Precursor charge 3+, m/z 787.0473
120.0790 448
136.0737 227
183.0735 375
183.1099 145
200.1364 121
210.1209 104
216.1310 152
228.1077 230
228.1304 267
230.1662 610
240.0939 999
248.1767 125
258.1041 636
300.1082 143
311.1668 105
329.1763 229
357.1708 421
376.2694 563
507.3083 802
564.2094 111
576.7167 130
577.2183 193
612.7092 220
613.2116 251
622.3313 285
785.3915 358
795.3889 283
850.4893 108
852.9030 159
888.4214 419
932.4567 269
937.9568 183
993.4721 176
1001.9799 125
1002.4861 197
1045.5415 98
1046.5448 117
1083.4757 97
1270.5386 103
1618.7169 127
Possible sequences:
1. (ac)-ASGVQVADEVC(cam)RIFYDMK(tmt), probability 99%
Mods: acetylation on the N-terminus, carbamidomethylation on C11 and a TMT 6/10/11-plex tag on K18; Monoisotopic mass: 2358.1551 Da; Mass error: -14.8 ppm; Bond coverage: 12 of 17; Source protein: Destrin (Dstn, Q9R0P5); Precursor neutral mass: 2358.120 Da; Residues whose order the peaks leave open: A1-G3, E9-R12
Peak labels:
120.0790 448 imm F
136.0737 227 imm Y
183.0735 375 b2-H2O
183.1099 145 unknown
200.1364 121 int VQ-CO
210.1209 104 unknown
216.1310 152 unknown
228.1077 230 unknown
228.1304 267 int VQ
230.1662 610 tag ion
240.0939 999 b3-H2O
248.1767 125 unknown
258.1041 636 b3
300.1082 143 unknown
311.1668 105 unknown
329.1763 229 a4
357.1708 421 b4
376.2694 563 y1
507.3083 802 y2
564.2094 111 unknown
576.7167 130 unknown
577.2183 193 unknown
612.7092 220 unknown
613.2116 251 unknown
622.3313 285 y3
785.3915 358 y4
795.3889 283 y10++
850.4893 108 unknown
852.9030 159 y11++
888.4214 419 y12++
932.4567 269 y5
937.9568 183 y13++
993.4721 176 y14-NH3++
1001.9799 125 y14++
1002.4861 197 y14++ isotope
1045.5415 98 y6
1046.5448 117 y6 isotope
1083.4757 97 unknown
1270.5386 103 unknown
1618.7169 127 unknown

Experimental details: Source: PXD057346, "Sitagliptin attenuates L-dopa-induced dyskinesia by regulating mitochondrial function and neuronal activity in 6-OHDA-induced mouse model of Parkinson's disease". Species sampled: Mus musculus. Recorded for this sample: run type: fraction series; material: striatum; mixed conditions: vehicle + L-dopa and sitagliptin + L-dopa; fraction: fraction 03. Digestion of the proteins employed trypsin. Instrument = Orbitrap Exploris 240; fragmentation = HCD.